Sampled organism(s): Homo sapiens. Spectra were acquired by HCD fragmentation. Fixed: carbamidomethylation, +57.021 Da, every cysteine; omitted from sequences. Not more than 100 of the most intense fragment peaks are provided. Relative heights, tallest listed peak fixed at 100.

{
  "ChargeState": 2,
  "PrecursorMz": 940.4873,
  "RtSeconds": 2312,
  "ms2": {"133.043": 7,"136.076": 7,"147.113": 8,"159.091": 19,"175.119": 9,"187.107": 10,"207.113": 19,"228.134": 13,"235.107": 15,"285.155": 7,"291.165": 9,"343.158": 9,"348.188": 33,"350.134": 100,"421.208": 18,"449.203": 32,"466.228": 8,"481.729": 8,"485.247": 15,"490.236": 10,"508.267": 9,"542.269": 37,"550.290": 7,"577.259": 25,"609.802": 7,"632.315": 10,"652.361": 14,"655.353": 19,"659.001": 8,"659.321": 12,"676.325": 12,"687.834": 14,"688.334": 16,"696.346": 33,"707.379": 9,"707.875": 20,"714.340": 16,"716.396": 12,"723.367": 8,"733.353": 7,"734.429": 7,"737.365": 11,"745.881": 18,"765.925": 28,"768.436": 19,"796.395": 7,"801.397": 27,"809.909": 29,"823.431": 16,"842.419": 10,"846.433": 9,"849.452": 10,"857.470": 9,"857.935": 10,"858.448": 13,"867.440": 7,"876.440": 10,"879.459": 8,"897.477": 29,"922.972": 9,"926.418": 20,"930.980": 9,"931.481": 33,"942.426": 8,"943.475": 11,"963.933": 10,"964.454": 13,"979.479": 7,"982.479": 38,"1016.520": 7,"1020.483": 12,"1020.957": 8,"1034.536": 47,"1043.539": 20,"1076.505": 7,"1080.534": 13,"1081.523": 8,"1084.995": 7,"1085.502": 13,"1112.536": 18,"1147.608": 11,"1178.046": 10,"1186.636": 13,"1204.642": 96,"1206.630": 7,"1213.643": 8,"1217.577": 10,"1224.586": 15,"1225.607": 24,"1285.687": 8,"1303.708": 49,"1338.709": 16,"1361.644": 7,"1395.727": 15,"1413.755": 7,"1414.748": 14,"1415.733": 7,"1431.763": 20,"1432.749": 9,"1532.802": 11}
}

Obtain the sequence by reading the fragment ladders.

At charge 2+, a precursor m/z of 940.4873 gives a neutral mass of 1878.960 Da.

y-ion series, C-terminus onward, starting at 19.018 (water plus a proton):
y1 147.113: +128.095 = K
y3 291.165: +144.052 = a gap consistent with G + S
y4 348.188: +57.023 = G
y5 485.247: +137.059 = H
y6 542.269: +57.022 = G
y7 655.353: +113.084 = L/I
y8 768.436: +113.083 = L/I
y9 897.477: +129.041 = E
y10 1034.536: +137.059 = H
y11 1147.608: +113.072 = L/I
y12 1204.642: +57.034 = G
y13 1303.708: +99.066 = V
y14 1431.763: +128.055 = Q
Subtract the last y ion from the whole peptide (MH+): 448.20 = a gap that this step does not resolve

b ladder (N-terminus first), start = proton (1.007):
b2 235.107: +234.100 = a gap consistent with A + Y, or F + S, or H + P
b3 350.134: +115.027 = D
b4 449.203: +99.069 = V
b5 577.259: +128.056 = Q
b6 676.325: +99.066 = V
b7 733.353: +57.028 = G
b8 846.433: +113.080 = L/I
b10 1112.536: +266.103 = a gap consistent with E + H
b11 1225.607: +113.071 = L/I
b12 1338.709: +113.102 = L/I
b13 1395.727: +57.018 = G
b14 1532.802: +137.075 = H

Together the steps give {234.100}DVQVGLHELLGHG{144.052}K, with each open stretch written as its mass. Mass does not tell L from I, so L stands for either.

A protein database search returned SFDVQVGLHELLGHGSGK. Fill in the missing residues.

- SF: calculated 234.100, observed 234.100
- SG: calculated 144.053, observed 144.052
Total: 1878.959 Da calculated, 1878.960 Da from the precursor.

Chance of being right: 99%
Peaks accounted for:
* 350.134 = b3
* 1204.642 = y12
* 1303.708 = y13
* 1034.536 = y10
* 542.269 = y6
* 348.188 = y4
* 931.481 = precursor-H2O(2+)
* 449.203 = b4
* 897.477 = y9
* 765.925 = y15(2+)
* 577.259 = b5
* 1225.607 = b11
* 1431.763 = y14
* 707.875 = y14-NH3(2+)
* 768.436 = y8
* 207.113 = a2
* 655.353 = y7
* 1112.536 = b10
* 421.208 = a4
* 823.431 = y16(2+)
* 1338.709 = b12
* 485.247 = y5
* 1395.727 = b13
* 235.107 = b2
* 1414.748 = y14-NH3
* 652.361 = y13(2+)
* 228.134 = internal VQ
* 1186.636 = y12-H2O
* 676.325 = b6
* 716.396 = y14(2+)
* 1147.608 = y11
* 1532.802 = b14
* 187.107 = y2-NH3
* 291.165 = y3
* 707.379 = y14-H2O(2+)
* 343.158 = internal DVQ
* 846.433 = b8
* 147.113 = y1
* 1285.687 = y13-H2O
* 879.459 = y9-H2O
* 867.440 = b17(2+)
* 1016.520 = y10-H2O
* 285.155 = internal QVG
* 733.353 = b7
* 1413.755 = y14-H2O